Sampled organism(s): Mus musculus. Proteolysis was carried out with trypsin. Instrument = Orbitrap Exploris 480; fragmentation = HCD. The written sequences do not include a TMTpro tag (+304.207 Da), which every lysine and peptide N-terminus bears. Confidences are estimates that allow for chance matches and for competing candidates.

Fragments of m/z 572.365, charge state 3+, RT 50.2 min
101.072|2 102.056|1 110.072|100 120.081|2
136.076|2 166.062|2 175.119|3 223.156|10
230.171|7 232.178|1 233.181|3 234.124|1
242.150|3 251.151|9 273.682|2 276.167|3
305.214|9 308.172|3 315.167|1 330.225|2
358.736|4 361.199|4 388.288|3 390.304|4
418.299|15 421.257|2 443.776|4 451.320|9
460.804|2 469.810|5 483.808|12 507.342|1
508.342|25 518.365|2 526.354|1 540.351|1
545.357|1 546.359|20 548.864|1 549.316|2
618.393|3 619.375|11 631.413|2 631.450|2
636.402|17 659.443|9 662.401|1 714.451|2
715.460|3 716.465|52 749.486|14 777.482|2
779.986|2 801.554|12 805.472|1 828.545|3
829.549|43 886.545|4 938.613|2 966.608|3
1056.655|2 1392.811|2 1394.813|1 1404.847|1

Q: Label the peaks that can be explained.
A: 451.320 is y1 +K, 508.342 is y2 +G, 636.402 is y3 +Q, 749.486 is y4 +L, 886.545 is y5 +H, 443.776 is y5++, 1056.655 is y7 +GL, 418.299 is b1 +L, 546.359 is b2 +Q, 659.443 is b3 +L, 716.465 is b4 +G, 829.549 is b5 +L, 966.608 is b6 +H, 483.808 is b6++, 540.351 is b7++ +L, 618.393 is y3-H2O, 619.375 is y3-NH3, 390.304 is a1, 518.365 is a2, 631.450 is a3, 801.554 is a5, 938.613 is a6, 223.156 is internal-LH-CO, 242.150 is internal-QL, 251.151 is internal-LH, 308.172 is internal-GLH, 421.257 is internal-LGLH, 101.072 is imm. Q, 110.072 is imm. H, 305.214 is whole tag

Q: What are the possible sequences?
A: LQLGLHLQGK
Match probability: 0.99

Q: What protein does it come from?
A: WD repeat-containing protein 18 (Wdr18, Q4VBE8), residues 359 to 368.